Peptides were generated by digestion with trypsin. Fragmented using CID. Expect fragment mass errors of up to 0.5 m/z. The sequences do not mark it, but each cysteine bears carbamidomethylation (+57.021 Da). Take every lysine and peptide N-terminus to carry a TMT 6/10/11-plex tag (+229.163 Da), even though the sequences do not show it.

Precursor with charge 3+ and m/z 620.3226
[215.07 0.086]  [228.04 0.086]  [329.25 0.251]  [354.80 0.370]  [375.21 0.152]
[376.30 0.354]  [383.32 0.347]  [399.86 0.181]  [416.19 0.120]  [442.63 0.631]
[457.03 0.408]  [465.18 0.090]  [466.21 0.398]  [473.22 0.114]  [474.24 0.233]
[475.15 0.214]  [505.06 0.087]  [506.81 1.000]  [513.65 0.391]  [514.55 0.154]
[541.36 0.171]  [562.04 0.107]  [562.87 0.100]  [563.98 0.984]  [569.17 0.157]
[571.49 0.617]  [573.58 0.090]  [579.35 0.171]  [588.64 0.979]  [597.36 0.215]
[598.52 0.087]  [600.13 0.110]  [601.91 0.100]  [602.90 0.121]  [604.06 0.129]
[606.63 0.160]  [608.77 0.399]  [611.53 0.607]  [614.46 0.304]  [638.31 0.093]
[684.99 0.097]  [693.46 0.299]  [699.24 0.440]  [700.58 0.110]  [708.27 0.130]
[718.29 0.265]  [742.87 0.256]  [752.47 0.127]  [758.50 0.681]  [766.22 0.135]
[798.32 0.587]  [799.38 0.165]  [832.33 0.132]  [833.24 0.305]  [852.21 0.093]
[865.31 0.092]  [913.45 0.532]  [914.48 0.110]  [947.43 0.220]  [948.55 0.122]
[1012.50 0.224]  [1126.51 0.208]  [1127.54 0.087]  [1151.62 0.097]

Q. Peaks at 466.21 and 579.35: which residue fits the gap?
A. The difference is 113.14, which corresponds to leucine or isoleucine (L/I), residue mass 113.08.

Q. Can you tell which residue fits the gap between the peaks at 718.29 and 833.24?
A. gap=114.95; residue=aspartate (D); residue mass=115.03

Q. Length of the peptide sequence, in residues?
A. Peptide length = 14 residues.

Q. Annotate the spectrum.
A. 329.25 [b(1)] | 354.80 [b(4) 2+] | 375.21 [y(3)] | 383.32 [b(5) 2+] | 457.03 [b(6) 2+] | 466.21 [b(2)] | 474.24 [y(4)] | 513.65 [b(7) 2+] | 571.49 [b(8) 2+] | 579.35 [b(3)] | 614.46 [prec-H2O 3+] | 693.46 [b(10) 2+] | 708.27 [b(4)] | 718.29 [y(6)] | 742.87 [b(11) 2+] | 833.24 [y(7)] | 947.43 [y(8)] | 948.55 [y(8) iso1]

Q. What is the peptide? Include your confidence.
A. VHLEGFNDEDVISR 0.99

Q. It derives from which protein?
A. Afadin- and alpha-actinin-binding protein (SSX2IP, Q9Y2D8), residues 363 to 376.

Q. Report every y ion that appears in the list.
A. y3, y4, y6, y7 and y8.

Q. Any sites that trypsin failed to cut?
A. The peptide contains none.

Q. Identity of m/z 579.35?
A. m/z 579.35 corresponds to b(3), i.e. the first 3 residues (VHL), charge 1+.